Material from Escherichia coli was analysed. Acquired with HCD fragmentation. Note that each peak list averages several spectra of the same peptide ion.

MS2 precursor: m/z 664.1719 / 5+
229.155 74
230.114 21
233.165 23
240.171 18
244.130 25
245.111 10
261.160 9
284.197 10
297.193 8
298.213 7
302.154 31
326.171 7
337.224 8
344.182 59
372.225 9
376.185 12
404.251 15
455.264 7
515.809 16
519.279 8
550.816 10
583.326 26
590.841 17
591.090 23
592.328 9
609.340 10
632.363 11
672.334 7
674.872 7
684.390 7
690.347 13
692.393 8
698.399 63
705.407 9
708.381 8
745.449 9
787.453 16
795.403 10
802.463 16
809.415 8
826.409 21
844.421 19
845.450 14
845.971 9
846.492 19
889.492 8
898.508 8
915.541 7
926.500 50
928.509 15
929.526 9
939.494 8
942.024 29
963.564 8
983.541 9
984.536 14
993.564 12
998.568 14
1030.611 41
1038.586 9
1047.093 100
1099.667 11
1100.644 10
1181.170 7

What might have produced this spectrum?
FIDVGTGPGLPGIPLSIVRPEAHFTLLDSLGK (prob. 0.99)

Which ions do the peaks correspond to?
y19^2	1047.09
y19^3	698.40
y17^2	942.02
a2	233.17
b9-H2O	826.41
b9	844.42
y8	846.49
y22^3	787.45
y4	404.25
y18^2	998.57
b7	690.35
b3	376.19
y9	993.56
y6	632.36
y7	745.45
b2	261.16
y11-H2O^2	592.33
b10-H2O	939.49
y5	519.28
y16^2	898.51
b7-H2O	672.33

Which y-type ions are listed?
y4, y5, y6, y7, y8, y9, y16, y17, y18, y19 and y22.

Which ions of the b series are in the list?
b2, b3, b7 and b9.

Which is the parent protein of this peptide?
Ribosomal RNA small subunit methyltransferase G (rsmG, P0A6U5), residues 69 to 100.